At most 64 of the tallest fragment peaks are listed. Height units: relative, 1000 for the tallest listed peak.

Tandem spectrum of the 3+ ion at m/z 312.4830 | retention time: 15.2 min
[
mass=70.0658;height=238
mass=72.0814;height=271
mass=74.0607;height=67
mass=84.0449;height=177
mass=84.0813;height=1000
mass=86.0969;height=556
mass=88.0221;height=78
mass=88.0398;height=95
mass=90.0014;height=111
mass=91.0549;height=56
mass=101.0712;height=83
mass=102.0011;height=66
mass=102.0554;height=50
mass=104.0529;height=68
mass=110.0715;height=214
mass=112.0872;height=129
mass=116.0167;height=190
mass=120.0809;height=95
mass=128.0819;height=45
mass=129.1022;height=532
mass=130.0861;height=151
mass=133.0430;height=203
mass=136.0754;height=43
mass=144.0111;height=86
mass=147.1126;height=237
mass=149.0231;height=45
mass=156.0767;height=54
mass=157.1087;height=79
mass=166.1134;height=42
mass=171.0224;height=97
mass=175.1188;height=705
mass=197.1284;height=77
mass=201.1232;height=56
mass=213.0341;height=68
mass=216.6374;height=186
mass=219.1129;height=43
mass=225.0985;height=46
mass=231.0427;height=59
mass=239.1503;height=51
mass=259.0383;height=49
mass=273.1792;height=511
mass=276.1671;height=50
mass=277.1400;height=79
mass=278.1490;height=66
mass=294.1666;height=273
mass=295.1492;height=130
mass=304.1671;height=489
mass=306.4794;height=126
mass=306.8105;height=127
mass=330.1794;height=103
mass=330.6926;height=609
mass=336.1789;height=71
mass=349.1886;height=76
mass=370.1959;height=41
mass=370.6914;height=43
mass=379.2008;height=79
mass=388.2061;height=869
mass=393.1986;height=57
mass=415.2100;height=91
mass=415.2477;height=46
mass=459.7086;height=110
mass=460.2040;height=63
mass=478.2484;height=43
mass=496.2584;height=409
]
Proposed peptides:
1. C[Carbamidomethyl]DDLTRR [secure]
Mods: carbamidomethylation on C1 | Formula: C35H62N14O14S | Theoretical neutral mass: 934.4291 Da | Cleavages seen: 6 of 6 | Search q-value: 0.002 | Source protein: Probable ATP-dependent RNA helicase DDX17 (DDX17, Q92841) | Residues: 431-437 | Taxon: Homo sapiens | Neutral mass: 934.427 Da
Ion assignments: 388.21 y6++, 175.12 y1, 330.69 y5++, 86.10 immonium L/I, 273.18 y4++, 133.04 a1, 216.64 y3++, 112.09 immonium R-NH3, 306.81 parent-NH3+++, 306.48 parent-H2O+++, 88.04 immonium D, 157.11 y1-H2O, 379.20 y6-H2O++, 74.06 immonium T, 166.11 y2++

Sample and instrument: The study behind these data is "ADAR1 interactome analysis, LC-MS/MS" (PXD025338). Sampled organism(s): Homo sapiens. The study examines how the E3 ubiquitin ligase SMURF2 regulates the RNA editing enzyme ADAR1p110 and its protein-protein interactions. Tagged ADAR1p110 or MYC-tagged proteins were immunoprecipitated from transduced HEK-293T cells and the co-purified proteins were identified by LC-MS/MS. Recorded for this sample: strain: HEK-293T; material: cells. The protease here was trypsin. The spectra come from Q Exactive, and fragmentation was by HCD.